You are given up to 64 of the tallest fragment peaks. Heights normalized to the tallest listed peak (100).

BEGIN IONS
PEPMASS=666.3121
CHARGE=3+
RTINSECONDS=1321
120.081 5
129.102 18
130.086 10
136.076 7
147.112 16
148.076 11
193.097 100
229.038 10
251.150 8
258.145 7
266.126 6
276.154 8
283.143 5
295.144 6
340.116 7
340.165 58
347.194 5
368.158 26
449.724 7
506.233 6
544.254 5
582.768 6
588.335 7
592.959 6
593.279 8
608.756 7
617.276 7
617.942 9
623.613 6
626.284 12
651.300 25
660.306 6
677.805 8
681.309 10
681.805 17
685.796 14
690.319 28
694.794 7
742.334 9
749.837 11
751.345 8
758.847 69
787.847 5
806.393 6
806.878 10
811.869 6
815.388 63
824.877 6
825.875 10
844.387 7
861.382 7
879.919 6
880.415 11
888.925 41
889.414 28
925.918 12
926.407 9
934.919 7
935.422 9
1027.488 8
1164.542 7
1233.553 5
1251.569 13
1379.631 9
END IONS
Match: [+57.0215]-YFLHQSHEEREHAEK
Confidence in the match: medium
Other possibilities: none in contention
Precursor neutral mass: 1995.914 Da
Matched peaks: 120.081: imm. F; 129.102: y1-18; 130.086: y1-17; 136.076: imm. Y; 147.112: y1; 193.097: a1; 251.150: int LH; 258.145: y2-18; 266.126: int HQ; 276.154: y2; 340.165: a2; 347.194: y3; 368.158: b2; 449.724: y7(2+); 506.233: y12(3+); 582.768: y9(2+); 617.276: y10-18(2+); 626.284: y10(2+); 660.306: precursor-18(3+); 681.309: y11-18(2+); 681.805: y11-17(2+); 690.319: y11(2+); 749.837: y12-18(2+); 758.847: y12(2+); 806.393: y13-18(2+); 806.878: y13-17(2+); 815.388: y13(2+); 825.875: b12(2+); 861.382: b13(2+); 879.919: y14-18(2+); 880.415: y7-18; 888.925: y14(2+); 925.918: b14(2+); 1027.488: y8; 1164.542: y9; 1233.553: y10-18; 1251.569: y10; 1379.631: y11

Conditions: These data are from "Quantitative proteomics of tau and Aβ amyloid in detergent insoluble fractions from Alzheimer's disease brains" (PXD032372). Sample species: Homo sapiens. Recorded for this sample: material: frontal cortex; clinical group: Alzheimer's disease. Peptides were generated by digestion with trypsin. Instrument and fragmentation method: Orbitrap Eclipse, HCD.